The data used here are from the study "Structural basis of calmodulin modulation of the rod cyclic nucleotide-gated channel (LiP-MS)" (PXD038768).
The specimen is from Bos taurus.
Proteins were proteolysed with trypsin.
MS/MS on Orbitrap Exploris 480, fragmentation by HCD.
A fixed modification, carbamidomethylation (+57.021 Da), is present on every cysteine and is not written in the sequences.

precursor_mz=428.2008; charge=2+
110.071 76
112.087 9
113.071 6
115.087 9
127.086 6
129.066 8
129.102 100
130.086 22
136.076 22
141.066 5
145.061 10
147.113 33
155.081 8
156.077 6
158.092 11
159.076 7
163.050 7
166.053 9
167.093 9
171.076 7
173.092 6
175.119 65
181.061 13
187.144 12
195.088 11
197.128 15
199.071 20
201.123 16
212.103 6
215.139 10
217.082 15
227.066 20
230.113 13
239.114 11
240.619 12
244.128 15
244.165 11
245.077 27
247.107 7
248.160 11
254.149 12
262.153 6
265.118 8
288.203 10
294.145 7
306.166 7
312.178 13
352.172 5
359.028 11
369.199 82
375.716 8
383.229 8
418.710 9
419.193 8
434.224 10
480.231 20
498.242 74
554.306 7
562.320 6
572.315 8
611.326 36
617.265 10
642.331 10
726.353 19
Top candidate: EDLEGHR (confidence 0.99)
Modified residues: none
Elemental formula: C34H54N12O14
Calculated mass: 854.3882 Da
Matched intensity: 48%
Cleavages seen: 6 of 6
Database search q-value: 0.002
Measured neutral mass: 854.387 Da
Ions assigned: 369.199 (y3), 110.071 (H immonium), 498.242 (y4), 175.119 (y1), 611.326 (y5), 245.077 (b2), 227.066 (b2-H2O), 480.231 (y4-H2O), 726.353 (y6), 217.082 (a2), 312.178 (y2), 240.619 (y4-H2O++), 158.092 (y1-NH3), 195.088 (int. GH), 112.087 (R-NH3 immonium), 167.093 (int. GH-CO), 419.193 (parent-H2O++), 306.166 (y5++), 352.172 (y3-NH3)